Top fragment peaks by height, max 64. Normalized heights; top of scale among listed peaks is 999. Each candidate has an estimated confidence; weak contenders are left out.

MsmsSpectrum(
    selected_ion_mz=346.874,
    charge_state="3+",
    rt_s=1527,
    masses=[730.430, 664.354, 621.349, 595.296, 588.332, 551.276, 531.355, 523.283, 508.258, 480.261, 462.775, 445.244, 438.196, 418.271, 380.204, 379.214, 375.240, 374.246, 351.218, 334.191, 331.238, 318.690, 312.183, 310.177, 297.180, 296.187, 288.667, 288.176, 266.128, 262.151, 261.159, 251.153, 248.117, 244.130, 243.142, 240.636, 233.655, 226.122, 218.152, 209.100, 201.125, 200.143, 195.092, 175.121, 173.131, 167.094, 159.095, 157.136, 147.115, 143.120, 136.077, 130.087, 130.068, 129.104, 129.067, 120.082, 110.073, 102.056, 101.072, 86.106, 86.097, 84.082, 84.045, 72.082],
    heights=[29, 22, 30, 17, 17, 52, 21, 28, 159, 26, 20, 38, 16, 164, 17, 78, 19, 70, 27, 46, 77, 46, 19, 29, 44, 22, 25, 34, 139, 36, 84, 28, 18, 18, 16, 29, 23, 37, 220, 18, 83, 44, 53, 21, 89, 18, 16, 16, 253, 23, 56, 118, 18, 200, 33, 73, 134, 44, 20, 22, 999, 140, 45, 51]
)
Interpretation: GAHLELSLAK
Confidence in the match: high, 99%
Runners-up: none in contention
Chemical formula: C46H79N13O14
Calculated monoisotopic mass: 1037.5869 Da
Backbone bonds with an ion: 8 of 9
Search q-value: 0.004
Source protein: Vigilin (HDLBP, Q00341)
Residues: 112-121
Taxon: Homo sapiens
Specificity: one end was not made by the enzyme
Assignments: 84.045 -> Imm-E-H2O; 84.082 -> Imm-K-NH3; 86.097 -> Imm-L/I; 101.072 -> a2; 102.056 -> Imm-E; 110.073 -> Imm-H; 129.067 -> b2; 129.104 -> y1-H2O; 130.087 -> y1-NH3; 147.115 -> y1; 200.143 -> y2-H2O; 201.125 -> y2-NH3; 218.152 -> y2; 248.117 -> b3-H2O; 251.153 -> internal-HL; 266.128 -> b3; 331.238 -> y3; 351.218 -> a4; 379.214 -> b4; 418.271 -> y4; 480.261 -> a5; 508.258 -> b5; 531.355 -> y5; 621.349 -> b6

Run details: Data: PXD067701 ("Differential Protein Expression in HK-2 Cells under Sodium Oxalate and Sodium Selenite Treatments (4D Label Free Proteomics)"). Taxon: Homo sapiens. The sample: strain: HK-2; material: cells. Proteolysis was carried out with trypsin. Acquired on Q Exactive with HCD.